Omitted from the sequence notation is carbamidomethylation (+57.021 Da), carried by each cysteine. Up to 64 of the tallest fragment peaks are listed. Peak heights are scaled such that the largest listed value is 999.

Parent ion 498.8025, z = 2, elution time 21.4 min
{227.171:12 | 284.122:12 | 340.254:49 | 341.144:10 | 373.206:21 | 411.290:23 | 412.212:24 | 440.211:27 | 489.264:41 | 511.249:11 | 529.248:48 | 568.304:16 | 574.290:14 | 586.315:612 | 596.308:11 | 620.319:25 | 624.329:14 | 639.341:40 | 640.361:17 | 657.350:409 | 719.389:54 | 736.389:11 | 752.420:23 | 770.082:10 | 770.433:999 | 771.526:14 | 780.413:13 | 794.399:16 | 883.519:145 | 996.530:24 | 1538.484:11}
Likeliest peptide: IILAPGEGVK - 99%
Modifications: none
Precursor error: -11.1 ppm
Cleavages seen: 5 of 9
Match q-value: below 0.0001
Source protein: Peptidase M24 domain-containing protein (PDIGIT_LOCUS8047, A0A9W4XVT3)
Location: 293-302
Protein's organism: Periconia digitata
Precursor neutral mass: 995.590 Da
Stretches of unproven order: G6-K10
Peak assignments: 770.433 -> y8; 586.315 -> y6; 657.350 -> y7; 883.519 -> y9; 340.254 -> b3; 489.264 -> y5; 639.341 -> y7-H2O; 440.211 -> int(PGEGV); 411.290 -> b4; 752.420 -> y8-H2O; 568.304 -> y6-H2O; 227.171 -> b2; 284.122 -> int(PGE); 341.144 -> int(PGEG)

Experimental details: Species of origin: Periconia digitata. Recorded for this sample: strain: Y3 (CNCM I-4278); material: mycelium. Enzyme: trypsin. The instrument used was timsTOF Pro.